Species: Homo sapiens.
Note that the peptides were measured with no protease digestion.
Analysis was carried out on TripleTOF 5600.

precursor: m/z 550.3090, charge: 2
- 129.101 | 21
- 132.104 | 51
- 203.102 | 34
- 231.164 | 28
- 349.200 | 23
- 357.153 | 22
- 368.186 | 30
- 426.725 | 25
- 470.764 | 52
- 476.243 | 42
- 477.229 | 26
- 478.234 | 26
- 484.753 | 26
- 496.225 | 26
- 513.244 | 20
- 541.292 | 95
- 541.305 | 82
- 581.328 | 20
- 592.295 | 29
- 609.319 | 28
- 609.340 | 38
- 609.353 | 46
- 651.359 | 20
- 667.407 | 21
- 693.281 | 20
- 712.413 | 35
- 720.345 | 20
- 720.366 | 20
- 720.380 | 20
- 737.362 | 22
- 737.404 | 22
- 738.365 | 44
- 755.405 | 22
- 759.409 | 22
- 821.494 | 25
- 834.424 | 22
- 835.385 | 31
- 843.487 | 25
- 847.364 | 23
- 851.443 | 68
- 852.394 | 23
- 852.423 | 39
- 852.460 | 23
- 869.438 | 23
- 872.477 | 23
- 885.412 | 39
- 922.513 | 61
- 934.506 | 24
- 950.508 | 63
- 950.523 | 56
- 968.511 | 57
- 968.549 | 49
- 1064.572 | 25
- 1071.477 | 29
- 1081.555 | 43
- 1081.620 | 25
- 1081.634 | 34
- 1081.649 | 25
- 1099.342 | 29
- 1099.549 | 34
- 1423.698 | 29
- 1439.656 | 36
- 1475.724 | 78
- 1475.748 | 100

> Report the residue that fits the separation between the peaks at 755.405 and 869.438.
The residue mass of asparagine (N) is 114.043, which matches the gap of 114.033.

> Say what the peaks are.
y1: 132.10
y2: 231.16
b3-NH3: 368.19
b7-NH3^2+: 426.73
b8-NH3^2+: 476.24
b8^2+: 484.75
precursor-H2O^2+: 541.31
b5-NH3: 609.34
b6-H2O: 737.40
b6-NH3: 738.37
b6: 755.41
y7: 843.49
b7-H2O: 851.44
b7-NH3: 852.42
b7-H2O M+1: 852.46
b7: 869.44
b8-H2O: 950.51
b8: 968.51

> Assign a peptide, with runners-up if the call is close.
1. QQKQIENVL (99%)

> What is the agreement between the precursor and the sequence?
The calculated m/z equals 550.3089; accordingly, the error equals +0.1 ppm.

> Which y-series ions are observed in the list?
y1, y2 and y7.